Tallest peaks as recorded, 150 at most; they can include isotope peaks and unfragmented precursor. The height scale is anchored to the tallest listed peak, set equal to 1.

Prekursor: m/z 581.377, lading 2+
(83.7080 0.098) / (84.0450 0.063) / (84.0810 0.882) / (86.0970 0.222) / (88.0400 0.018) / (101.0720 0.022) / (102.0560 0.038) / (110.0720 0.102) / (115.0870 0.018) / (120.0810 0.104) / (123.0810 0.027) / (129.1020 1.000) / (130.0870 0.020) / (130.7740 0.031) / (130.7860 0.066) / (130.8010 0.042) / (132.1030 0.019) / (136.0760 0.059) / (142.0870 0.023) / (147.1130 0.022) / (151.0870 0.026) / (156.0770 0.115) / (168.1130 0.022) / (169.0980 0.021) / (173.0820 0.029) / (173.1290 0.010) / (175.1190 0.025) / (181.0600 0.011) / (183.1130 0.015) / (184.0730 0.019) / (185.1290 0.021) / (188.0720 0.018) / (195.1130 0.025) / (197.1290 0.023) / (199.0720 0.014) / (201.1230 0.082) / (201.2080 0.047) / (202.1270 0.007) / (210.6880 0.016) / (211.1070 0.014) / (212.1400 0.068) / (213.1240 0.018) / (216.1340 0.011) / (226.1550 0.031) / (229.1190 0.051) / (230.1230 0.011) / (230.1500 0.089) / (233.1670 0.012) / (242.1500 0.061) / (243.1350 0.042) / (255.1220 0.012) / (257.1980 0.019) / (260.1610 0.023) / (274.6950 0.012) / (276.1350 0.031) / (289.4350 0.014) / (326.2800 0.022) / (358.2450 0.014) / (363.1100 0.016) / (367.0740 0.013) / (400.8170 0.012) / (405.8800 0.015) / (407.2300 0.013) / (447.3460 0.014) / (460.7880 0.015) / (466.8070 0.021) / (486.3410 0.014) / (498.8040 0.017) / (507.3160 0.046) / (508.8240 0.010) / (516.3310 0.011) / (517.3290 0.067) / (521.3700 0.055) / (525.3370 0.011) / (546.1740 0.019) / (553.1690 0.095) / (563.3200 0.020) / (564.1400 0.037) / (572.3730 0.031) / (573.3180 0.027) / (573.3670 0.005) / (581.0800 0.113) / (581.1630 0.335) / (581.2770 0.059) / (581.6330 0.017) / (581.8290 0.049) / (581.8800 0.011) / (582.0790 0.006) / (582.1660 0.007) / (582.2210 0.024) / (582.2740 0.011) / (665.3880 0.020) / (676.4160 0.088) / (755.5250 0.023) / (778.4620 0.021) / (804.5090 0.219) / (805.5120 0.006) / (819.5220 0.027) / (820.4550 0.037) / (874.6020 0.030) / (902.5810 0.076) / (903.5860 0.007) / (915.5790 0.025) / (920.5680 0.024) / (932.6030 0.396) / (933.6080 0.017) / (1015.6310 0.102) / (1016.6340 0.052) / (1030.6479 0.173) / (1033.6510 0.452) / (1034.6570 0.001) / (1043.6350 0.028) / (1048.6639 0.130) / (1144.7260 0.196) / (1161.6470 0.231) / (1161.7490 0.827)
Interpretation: KTKKRIFQI (confidence 99%)
Chemical formula: C54H96N16O12; Theoretical neutral mass: 1160.7394 Da; Explained intensity: 50%; From protein: 26S proteasome regulatory subunit 4 (PSMC1, P62191); Residues: 359-367
Peak labels: 84.0450 (imm Q-17), 84.0810 (imm K-17), 86.0970 (imm L/I), 101.0720 (imm Q), 120.0810 (imm F), 132.1030 (y1), 212.1400 (b2-18), 213.1240 (b2-17), 230.1500 (b2), 242.1500 (y2-18), 243.1350 (y2-17), 260.1610 (y2), 358.2450 (b3), 407.2300 (y3), 466.8070 (y7^2), 486.3410 (b4), 507.3160 (b8-17^2), 517.3290 (y8^2), 572.3730 (precursor-18^2), 676.4160 (y5), 755.5250 (b6), 804.5090 (y6), 805.5120 (y6+i), 915.5790 (y7-17), 932.6030 (y7), 933.6080 (y7+i), 1015.6310 (y8-18), 1016.6340 (y8-18+i), 1030.6479 (b8), 1033.6510 (y8), 1034.6570 (y8+i), 1161.7490 (precursor)

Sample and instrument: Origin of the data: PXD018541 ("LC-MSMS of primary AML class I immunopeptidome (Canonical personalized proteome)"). The sample under study is from Homo sapiens. Sample details: material: leukemic blasts; clinical group: acute myeloid leukemia; extract: MHC class I peptides. No protease was used to prepare these peptides. Note that the instrument was Q Exactive HF.